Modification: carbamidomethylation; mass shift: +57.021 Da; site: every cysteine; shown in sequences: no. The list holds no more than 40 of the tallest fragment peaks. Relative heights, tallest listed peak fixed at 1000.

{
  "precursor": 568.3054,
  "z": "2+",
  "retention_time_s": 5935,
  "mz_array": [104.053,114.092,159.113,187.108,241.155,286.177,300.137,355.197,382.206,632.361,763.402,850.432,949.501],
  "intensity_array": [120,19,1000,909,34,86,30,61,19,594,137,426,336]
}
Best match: SVVSMPSSTLK
Estimated confidence: high, 90%
Mods: none
Molecular formula: C48H86N12O17S
Precursor mass error: +0.7 ppm
Matched intensity: 98%
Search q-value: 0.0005
Taxon: Pseudomonas putida
Order not shown by the fragments: S1-V2, P6-K11
Peaks accounted for: 104.05 -> immonium M, 159.11 -> a2, 187.11 -> b2, 286.18 -> b3, 355.20 -> b4-H2O, 382.21 -> y7^2, 632.36 -> y6, 763.40 -> y7, 850.43 -> y8, 949.50 -> y9

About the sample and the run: The sample originates from Pseudomonas putida KT2440. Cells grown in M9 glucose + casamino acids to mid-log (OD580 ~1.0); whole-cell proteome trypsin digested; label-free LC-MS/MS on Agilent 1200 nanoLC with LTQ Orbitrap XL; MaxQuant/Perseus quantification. The sample: strain: PaW85 (KT2440 isogenic); material: whole cells; genotype: wild type; medium: M9 glucose + casamino acids; time: mid-log phase. Enzyme used for proteolysis: trypsin. The instrument used was LTQ Orbitrap XL.